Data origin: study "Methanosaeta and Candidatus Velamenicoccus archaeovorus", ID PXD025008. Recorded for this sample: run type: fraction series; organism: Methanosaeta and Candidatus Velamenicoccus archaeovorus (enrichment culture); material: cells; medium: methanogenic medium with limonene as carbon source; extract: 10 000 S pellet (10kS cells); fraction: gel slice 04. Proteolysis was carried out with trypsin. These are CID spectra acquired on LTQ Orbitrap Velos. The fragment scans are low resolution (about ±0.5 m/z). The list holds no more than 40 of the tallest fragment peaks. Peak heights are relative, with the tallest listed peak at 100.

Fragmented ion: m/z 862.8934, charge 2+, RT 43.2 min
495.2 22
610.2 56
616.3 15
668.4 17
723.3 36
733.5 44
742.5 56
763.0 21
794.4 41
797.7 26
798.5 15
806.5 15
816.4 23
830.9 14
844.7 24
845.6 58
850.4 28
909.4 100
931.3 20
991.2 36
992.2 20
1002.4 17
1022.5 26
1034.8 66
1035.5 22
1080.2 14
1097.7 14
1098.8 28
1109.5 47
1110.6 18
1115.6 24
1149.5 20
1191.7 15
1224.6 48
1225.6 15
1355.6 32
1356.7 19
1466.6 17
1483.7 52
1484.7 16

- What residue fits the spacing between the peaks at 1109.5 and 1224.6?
  The spacing of 115.1 matches aspartate (D), whose residue mass is 115.0.

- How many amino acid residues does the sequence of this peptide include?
  Peptide length = 15 residues.

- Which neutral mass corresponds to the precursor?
  1723.772 Da [(m/z − 1.00728) × 2].

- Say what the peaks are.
  495.2 y4, 610.2 y5, 723.3 y6, 794.4 y7, 909.4 y8, 1022.5 y9, 1109.5 y10, 1224.6 y11, 1355.6 y12, 1483.7 y13, 742.5 y13^2+, 806.5 y14^2+, 616.3 b5, 816.4 b7, 931.3 b8, 1002.4 b9, 1115.6 b10, 1466.6 y13-NH3, 733.5 y13-H2O^2+, 1110.6 y10 isotope, 1225.6 y11 isotope, 1356.7 y12 isotope, 1484.7 y13 isotope

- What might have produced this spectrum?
  IQQMDSIDALDSM[Oxidation]NK, probability 99%